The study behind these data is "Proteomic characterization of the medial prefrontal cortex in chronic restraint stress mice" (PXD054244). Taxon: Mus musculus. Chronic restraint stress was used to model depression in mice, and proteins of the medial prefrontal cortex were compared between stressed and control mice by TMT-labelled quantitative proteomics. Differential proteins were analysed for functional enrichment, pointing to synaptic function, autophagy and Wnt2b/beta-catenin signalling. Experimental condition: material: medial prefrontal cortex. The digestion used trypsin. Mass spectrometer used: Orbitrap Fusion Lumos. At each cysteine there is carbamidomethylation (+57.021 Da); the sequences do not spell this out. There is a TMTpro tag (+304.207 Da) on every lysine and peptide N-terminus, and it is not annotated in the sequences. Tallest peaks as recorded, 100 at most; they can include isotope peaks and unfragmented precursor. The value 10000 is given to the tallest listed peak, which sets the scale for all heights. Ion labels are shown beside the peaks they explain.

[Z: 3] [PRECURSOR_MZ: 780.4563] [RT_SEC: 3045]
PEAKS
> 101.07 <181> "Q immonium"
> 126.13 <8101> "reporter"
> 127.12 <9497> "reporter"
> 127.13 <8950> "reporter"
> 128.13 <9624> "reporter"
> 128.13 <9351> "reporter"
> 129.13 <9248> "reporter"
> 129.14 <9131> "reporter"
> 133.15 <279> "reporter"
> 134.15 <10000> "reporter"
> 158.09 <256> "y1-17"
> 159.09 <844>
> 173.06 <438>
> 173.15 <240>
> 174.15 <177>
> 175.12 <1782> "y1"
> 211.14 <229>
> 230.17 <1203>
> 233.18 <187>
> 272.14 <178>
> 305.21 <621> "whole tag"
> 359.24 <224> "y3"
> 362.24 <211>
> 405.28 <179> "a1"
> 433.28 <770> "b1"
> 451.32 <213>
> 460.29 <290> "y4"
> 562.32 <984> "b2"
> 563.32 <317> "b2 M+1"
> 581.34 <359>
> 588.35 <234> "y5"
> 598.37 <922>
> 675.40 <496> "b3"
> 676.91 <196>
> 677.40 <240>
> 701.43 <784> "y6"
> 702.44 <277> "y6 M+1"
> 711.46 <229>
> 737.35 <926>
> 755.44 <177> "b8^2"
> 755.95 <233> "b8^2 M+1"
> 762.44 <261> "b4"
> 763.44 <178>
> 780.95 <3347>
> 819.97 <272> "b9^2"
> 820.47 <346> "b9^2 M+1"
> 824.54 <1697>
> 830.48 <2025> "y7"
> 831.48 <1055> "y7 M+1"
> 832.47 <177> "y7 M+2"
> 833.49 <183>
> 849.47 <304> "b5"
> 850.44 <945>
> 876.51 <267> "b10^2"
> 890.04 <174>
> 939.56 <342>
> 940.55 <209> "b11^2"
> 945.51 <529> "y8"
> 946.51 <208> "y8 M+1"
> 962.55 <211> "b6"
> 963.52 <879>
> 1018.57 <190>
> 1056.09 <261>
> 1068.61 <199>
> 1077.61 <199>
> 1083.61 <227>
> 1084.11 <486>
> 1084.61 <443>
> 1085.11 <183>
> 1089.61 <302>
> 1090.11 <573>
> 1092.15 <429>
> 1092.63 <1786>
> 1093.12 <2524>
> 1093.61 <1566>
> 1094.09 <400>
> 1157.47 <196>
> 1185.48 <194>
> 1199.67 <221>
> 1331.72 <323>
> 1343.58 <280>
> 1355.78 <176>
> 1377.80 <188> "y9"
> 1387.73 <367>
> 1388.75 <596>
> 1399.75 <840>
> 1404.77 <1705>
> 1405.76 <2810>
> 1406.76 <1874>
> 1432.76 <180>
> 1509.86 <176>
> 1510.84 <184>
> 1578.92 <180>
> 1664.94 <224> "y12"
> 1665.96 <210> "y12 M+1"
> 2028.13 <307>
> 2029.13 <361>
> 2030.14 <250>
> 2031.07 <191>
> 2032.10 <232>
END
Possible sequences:
1. QEISSLKDELQTALR 99%
Modified residues: only the fixed ones
Molecular formula: C89[13C]14H177N23[15N]4O33
Mass error: +5.0 ppm
Explained intensity: 71%
Backbone bonds with an ion: 13 of 14
From protein: Myosin phosphatase Rho-interacting protein (Mprip, P97434)
Position in protein: 917-931
Organism: Mus musculus
Probable second peptide in the scan: GMEDLIPLVNR/2 at m/z 780.94, with 598.37 is y5; 711.46 is y6; 737.35 is b4; 824.54 is y7; 850.44 is b5; 939.56 is y8; 1068.61 is y9